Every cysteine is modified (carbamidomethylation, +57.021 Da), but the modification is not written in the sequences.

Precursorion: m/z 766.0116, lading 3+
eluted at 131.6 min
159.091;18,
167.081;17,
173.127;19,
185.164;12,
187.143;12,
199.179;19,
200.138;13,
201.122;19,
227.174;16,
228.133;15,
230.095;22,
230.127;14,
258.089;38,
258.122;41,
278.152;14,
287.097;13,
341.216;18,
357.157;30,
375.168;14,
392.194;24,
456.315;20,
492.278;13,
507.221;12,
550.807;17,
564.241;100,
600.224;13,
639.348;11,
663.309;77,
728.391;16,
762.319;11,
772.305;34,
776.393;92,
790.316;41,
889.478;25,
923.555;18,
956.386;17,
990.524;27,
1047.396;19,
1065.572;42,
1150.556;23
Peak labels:
278.152	y(2)+ +MK
392.194	y(3)+ +N
507.221	y(4)+ +D
564.241	y(5)+ +G
663.309	y(6)+ +V
776.393	y(7)+ +L
889.478	y(8)+ +I
990.524	y(9)+ +T
1150.556	y(10)+ +C
258.122	b(2)+ +WA
790.316	b(7)+
1047.396	b(9)+ +PC
375.168	y(3)-NH3+
772.305	b(7)-H2O+
230.127	a(2)+
762.319	a(7)+
199.179	IL-CO internal
227.174	IL internal
230.095	PC-CO internal
258.089	PC internal
287.097	GDN internal
357.157	PCV internal
159.091	imm W
Candidate: WAVCDGTPCVCTILVGDNMK - 0.99
Calculated mass: 2295.0156 Da; Mass error: -1.2 ppm; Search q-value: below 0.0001; Protein: Epithelial cell adhesion molecule (EPCAM, A0A671V6T6); Protein positions: 28-47; Protein's organism: Sparus aurata; Precursor neutral mass: 2295.013 Da; Order not shown by the fragments: W1-A2, V3-T7, P8-C9, M19-K20

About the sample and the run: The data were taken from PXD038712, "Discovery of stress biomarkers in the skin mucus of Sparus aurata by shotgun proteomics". The sample originates from Sparus aurata. The sample: material: skin mucus; treatment: hypoxia. The sample was digested using trypsin. MS/MS acquired on Q Exactive.